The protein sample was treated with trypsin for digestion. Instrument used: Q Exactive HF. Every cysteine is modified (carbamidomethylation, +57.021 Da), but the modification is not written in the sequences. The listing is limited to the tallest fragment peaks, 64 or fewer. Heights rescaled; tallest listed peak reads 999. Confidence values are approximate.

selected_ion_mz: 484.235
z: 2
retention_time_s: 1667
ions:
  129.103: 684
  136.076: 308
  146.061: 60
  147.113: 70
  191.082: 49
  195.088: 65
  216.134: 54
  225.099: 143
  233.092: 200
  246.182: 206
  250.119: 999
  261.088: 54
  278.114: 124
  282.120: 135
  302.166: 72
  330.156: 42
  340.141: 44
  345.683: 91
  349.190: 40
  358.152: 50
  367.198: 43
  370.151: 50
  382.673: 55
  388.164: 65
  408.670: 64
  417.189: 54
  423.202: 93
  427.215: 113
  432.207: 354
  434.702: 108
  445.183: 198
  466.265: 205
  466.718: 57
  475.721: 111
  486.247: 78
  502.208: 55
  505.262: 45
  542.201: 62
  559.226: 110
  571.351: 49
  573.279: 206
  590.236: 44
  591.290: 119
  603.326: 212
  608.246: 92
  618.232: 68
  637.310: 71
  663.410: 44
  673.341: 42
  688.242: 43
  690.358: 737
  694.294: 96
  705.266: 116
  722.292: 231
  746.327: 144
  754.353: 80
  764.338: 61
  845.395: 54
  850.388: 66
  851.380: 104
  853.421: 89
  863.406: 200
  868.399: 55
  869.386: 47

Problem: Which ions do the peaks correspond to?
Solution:
246.182 y2
466.265 y4
603.326 y5
302.166 y5++
690.358 y6
345.683 y6++
853.421 y7
427.215 y7++
278.114 b2
502.208 b4
559.226 b5
722.292 b6
850.388 b7
261.088 b2-NH3
542.201 b5-NH3
705.266 b6-NH3
250.119 a2
694.294 a6
475.721 precursor-NH3++
195.088 internal-HG
225.099 internal-SH
282.120 internal-SHG
349.190 internal-GYK
358.152 internal-HGY
370.151 internal-YSH-H2O
388.164 internal-YSH
445.183 internal-YSHG
486.247 internal-HGYK
136.076 imm(Y)

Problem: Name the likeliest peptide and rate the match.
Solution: NYSHGYKV, 0.99

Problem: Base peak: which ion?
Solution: What appears at m/z 250.119 is a2, namely the first 2 residues (NY), charge 1+, minus CO.

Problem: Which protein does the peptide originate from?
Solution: FMN-binding protein (D6U18_01195, A0ABD7IUS2, Lactiplantibacillus pentosus), residues 195 to 202 (other genes whose proteins hold it: 3).

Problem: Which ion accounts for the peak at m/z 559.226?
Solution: m/z 559.226: b5, the first 5 residues (NYSHG), charge 1+.